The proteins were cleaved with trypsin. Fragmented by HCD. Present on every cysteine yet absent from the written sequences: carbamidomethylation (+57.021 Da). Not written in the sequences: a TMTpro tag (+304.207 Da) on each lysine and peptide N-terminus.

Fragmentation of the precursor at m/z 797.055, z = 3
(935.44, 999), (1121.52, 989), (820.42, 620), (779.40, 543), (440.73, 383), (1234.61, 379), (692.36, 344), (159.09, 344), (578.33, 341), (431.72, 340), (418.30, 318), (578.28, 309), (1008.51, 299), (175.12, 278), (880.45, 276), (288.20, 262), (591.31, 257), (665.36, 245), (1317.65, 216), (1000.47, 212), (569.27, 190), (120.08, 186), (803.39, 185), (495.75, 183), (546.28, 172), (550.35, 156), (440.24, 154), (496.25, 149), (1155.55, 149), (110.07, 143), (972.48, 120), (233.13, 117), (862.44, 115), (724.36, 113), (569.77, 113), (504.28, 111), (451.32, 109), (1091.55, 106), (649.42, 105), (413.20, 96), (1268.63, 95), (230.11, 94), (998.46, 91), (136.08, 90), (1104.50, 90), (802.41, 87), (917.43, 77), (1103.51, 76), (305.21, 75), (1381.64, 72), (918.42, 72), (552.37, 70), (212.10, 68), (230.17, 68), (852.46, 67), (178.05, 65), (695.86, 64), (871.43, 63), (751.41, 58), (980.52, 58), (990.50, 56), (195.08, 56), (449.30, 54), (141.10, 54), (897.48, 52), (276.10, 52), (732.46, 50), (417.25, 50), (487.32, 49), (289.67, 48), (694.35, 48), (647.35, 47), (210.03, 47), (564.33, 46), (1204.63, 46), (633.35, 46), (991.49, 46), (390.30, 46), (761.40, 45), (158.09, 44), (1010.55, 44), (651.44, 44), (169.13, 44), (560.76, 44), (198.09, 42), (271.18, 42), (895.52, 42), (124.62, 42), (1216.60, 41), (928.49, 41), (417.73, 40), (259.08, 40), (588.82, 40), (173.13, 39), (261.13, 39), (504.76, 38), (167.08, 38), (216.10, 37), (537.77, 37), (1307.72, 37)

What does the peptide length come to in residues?
17 residues in total.

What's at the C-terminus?
Residue: arginine (R).

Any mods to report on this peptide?
Yes, the following: oxidation on M7.

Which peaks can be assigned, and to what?
y8	935.44
y9	1121.52
y7	820.42
b4	779.40
y10	1234.61
y6	692.36
imm(W)	159.09
b2	578.33
b1	418.30
b6	1008.51
y1	175.12
b5	880.45
y2	288.20
y5	591.31
b3	665.36
y11-CH4SO	1317.65
y7-NH3	803.39
b7	1155.55
int M[+15.9949]L-CO	233.13
b5-H2O	862.44
y4	504.28
b7-CH4SO	1091.55
b8	1268.63
int TQ	230.11
y9-NH3	1104.50
y7-H2O	802.41
y8-H2O	917.43
y9-H2O	1103.51
tag ion	305.21
y11	1381.64
y8-NH3	918.42
int TQ-H2O	212.10
a5	852.46
a4	751.41
a6	980.52
b6-H2O	990.50
int QM[+15.9949]	276.10
y3	417.25
b3-H2O	647.35
b8-CH4SO	1204.63
b6-NH3	991.49
a1	390.30
b4-H2O	761.40
y1-NH3	158.09
int NT-H2O	198.09
y2-NH3	271.18
y10-H2O	1216.60
int M[+15.9949]L	261.13
int NT	216.10

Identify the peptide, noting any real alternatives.
LCSNTQM[+15.9949]LWDQTSSEIR
Estimated probability: 99%
Other candidates: none

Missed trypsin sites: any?
None were missed.

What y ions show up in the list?
y1, y2, y3, y4, y5, y6, y7, y8, y9, y10 and y11.

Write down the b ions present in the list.
b1, b2, b3, b4, b5, b6, b7 and b8.

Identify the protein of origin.
Retinol dehydrogenase 16 (Rdh16, O54909, Mus musculus), residues 219 to 235 (not unique: other genes encoding it, 2).